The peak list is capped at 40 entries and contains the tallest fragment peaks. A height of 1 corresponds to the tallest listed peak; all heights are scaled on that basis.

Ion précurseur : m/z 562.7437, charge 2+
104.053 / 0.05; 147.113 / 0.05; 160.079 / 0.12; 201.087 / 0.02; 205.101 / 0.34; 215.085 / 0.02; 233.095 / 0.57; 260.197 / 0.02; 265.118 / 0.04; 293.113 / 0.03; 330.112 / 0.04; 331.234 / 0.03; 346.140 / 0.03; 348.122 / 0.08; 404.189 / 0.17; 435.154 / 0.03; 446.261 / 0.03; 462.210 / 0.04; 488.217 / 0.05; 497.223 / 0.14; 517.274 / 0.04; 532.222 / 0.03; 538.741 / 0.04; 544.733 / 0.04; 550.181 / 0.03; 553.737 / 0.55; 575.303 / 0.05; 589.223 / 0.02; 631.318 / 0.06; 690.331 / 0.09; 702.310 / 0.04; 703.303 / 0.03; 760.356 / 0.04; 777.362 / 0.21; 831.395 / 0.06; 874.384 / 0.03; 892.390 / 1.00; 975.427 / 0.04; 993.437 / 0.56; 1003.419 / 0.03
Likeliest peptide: MTDSDEDALK, 0.99
PTMs: none
Molecular formula: C44H73N11O21S
Calculated mass: 1123.4703 Da
Mass error: +2.2 ppm
Bonds covered: 9 of 9
Precursor neutral mass: 1123.473 Da
Residues whose order the peaks leave open: none
Fragment matches:
M immonium	104.053
y(1)	147.113
a(2)	205.101
b(2)-H2O	215.085
b(2)	233.095
y(2)	260.197
b(3)-H2O	330.112
y(3)	331.234
b(3)	348.122
b(4)	435.154
y(4)	446.261
y(9)-H2O^2	488.217
y(9)^2	497.223
b(5)	550.181
parent-H2O^2	553.737
y(5)	575.303
y(6)	690.331
y(7)	777.362
y(8)-H2O	874.384
y(8)	892.390
y(9)-H2O	975.427
y(9)	993.437

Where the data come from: Experimental condition: run type: standard. Peptides were fragmented with HCD. These are synthetic peptides, not a digest.